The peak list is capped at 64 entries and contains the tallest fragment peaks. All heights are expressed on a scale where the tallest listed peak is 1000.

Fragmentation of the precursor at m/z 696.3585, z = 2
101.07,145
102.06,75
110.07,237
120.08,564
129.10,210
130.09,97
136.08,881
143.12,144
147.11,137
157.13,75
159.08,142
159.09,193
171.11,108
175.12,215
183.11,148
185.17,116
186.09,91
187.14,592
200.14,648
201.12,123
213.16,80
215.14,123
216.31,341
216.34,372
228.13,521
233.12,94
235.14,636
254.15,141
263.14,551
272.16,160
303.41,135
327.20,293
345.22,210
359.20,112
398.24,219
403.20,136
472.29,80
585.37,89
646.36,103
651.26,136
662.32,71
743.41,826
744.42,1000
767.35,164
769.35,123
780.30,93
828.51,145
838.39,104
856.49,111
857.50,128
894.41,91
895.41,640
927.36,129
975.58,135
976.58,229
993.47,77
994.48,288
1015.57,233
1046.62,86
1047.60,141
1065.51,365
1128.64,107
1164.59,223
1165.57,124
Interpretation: NIVAVGAGFCDGLR
Confidence: very strong
Modifications: none
Intensity explained: 30%
Cleavages seen: 8 of 13
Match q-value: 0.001
From protein: Glycerol-3-phosphate dehydrogenase 1-like protein (GPD1L, Q8N335)
Species: Homo sapiens
Precursor neutral mass: 1390.702 Da
Stretches of unproven order: N1-I2, G8-D11, G12-L13
Fragment matches:
101.07,145 <?>
102.06,75 <?>
110.07,237 <?>
120.08,564 <F immonium>
129.10,210 <?>
130.09,97 <?>
136.08,881 <?>
143.12,144 <?>
147.11,137 <?>
157.13,75 <?>
159.08,142 <?>
159.09,193 <?>
171.11,108 <?>
175.12,215 <y1>
183.11,148 <?>
185.17,116 <?>
186.09,91 <GAG internal>
187.14,592 <?>
200.14,648 <a2>
201.12,123 <?>
213.16,80 <?>
215.14,123 <?>
216.31,341 <?>
216.34,372 <?>
228.13,521 <b2>
233.12,94 <?>
235.14,636 <?>
254.15,141 <?>
263.14,551 <?>
272.16,160 <?>
303.41,135 <?>
327.20,293 <b3>
345.22,210 <y3>
359.20,112 <?>
398.24,219 <b4>
403.20,136 <?>
472.29,80 <?>
585.37,89 <?>
646.36,103 <?>
651.26,136 <?>
662.32,71 <?>
743.41,826 <?>
744.42,1000 <?>
767.35,164 <y7>
769.35,123 <?>
780.30,93 <?>
828.51,145 <?>
838.39,104 <y8>
856.49,111 <?>
857.50,128 <?>
894.41,91 <?>
895.41,640 <y9>
927.36,129 <?>
975.58,135 <?>
976.58,229 <?>
993.47,77 <?>
994.48,288 <y10>
1015.57,233 <?>
1046.62,86 <?>
1047.60,141 <?>
1065.51,365 <y11>
1128.64,107 <?>
1164.59,223 <y12>
1165.57,124 <?>

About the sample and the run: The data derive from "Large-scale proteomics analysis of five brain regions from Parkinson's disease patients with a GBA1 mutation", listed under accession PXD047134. Biological source: Homo sapiens. Sample details: material: brain tissue; clinical group: idiopathic Parkinson's disease. Proteins were proteolysed with trypsin. Peptides were fragmented with HCD and the spectra were recorded on Q Exactive HF.